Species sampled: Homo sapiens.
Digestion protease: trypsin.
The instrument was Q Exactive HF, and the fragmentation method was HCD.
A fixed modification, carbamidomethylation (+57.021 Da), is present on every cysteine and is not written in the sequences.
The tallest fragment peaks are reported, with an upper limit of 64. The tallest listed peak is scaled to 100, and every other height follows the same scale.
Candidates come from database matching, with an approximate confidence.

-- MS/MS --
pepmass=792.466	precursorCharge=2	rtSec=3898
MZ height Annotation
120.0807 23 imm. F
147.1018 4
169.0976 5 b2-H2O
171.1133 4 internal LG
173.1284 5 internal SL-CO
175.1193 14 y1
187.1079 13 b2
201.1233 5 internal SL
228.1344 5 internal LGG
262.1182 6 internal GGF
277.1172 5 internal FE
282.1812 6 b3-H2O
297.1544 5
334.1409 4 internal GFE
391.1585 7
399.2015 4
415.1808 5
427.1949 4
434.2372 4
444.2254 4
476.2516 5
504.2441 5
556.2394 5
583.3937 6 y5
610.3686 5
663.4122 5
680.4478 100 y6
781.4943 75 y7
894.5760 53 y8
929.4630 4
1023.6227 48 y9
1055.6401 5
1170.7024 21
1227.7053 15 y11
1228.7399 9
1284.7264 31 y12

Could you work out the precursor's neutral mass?
A neutral mass of 1582.917 Da follows from (m/z − 1.00728) × 2.

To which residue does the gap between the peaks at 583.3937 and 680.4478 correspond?
The spacing comes out at 97.0541. That corresponds to proline (P), residue mass 97.0528.

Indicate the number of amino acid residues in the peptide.
15 residues long.

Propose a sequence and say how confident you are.
VSLGGFEITPPVVLR - 99%